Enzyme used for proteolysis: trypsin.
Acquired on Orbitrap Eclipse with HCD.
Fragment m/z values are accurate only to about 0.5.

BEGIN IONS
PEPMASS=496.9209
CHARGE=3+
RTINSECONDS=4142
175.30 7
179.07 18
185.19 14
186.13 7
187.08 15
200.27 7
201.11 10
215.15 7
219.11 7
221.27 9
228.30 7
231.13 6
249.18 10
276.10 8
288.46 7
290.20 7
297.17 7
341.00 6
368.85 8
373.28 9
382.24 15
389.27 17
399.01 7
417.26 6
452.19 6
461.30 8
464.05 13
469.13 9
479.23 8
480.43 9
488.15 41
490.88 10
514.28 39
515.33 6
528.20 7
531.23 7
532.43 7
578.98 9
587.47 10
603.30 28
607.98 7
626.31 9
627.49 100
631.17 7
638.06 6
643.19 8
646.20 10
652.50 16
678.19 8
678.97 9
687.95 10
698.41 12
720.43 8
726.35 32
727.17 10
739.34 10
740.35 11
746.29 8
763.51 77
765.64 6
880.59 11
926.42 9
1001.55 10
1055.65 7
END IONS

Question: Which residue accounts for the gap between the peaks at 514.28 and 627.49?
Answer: The spacing of 113.21 matches leucine or isoleucine (L/I), whose residue mass is 113.08.

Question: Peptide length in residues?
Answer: Length: 12 residues.

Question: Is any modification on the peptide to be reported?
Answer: Yes, namely carbamidomethylation on C7.

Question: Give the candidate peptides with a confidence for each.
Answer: RLEDLVC[Carbamidomethyl]DVVDR [0.99]

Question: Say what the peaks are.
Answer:
- b5, 627.49
- y6, 763.51
- y4 or y8²⁺, 488.15
- b4, 514.28
- b6, 726.35
- y5, 603.30
- y3, 389.27
- y6²⁺ or b3-NH3, 382.24
- b8, 1001.55
- b6+i, 727.17
- y6-H2O²⁺, 373.28
- y6-NH3, 746.29
- y2, 290.20
- b3²⁺, 200.27
- y1, 175.30
- b4+i, 515.33

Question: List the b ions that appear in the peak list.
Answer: b3, b4, b5, b6 and b8.

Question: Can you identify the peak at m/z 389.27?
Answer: The signal at m/z 389.27 corresponds to y3, namely the last 3 residues (VDR), charge 1+.

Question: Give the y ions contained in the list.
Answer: y1, y2, y3, y5 and y6.

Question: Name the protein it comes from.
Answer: Asparagine--tRNA ligase, cytoplasmic (Nars1, Q8BP47), residues 364 to 375.